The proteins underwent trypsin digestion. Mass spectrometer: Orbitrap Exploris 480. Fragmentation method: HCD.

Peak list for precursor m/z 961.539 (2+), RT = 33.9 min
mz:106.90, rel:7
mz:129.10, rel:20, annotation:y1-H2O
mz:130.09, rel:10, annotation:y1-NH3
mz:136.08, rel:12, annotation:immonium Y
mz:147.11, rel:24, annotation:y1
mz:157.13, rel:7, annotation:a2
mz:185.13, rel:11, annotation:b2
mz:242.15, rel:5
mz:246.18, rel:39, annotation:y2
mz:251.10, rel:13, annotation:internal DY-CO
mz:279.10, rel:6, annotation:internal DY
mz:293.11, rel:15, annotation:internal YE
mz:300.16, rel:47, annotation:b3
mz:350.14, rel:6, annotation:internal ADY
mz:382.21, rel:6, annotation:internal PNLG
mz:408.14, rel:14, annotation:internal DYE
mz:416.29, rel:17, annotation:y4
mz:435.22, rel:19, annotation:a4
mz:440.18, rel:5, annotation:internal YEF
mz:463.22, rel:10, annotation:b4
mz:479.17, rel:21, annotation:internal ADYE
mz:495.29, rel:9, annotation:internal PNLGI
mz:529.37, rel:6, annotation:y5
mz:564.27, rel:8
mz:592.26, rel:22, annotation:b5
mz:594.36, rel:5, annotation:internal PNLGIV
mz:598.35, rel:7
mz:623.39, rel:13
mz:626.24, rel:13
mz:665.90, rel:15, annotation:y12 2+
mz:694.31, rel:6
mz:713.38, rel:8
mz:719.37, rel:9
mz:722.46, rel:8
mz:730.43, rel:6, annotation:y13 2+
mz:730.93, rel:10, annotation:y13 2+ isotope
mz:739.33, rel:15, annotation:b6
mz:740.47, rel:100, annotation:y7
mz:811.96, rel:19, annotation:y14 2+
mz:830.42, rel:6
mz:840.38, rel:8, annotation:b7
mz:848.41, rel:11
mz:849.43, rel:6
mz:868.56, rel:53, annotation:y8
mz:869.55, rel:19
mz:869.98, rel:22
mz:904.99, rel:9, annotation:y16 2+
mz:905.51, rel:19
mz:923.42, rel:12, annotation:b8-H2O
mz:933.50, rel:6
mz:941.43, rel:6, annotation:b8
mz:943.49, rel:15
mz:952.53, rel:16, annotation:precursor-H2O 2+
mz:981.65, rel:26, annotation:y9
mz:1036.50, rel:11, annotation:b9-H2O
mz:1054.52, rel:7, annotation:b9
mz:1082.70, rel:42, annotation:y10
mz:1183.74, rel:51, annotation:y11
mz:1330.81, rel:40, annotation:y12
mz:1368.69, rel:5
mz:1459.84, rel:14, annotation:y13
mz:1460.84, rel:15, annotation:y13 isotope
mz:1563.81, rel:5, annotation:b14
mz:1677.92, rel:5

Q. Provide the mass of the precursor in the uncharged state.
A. Computed: 1921.063 Da. Method: (m/z − 1.00728) × 2.

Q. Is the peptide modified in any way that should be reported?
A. No modifications to list.

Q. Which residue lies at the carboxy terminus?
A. Lysine, written K.

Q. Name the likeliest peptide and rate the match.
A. IADYEFTTLKPNLGIVK
Confidence: 0.99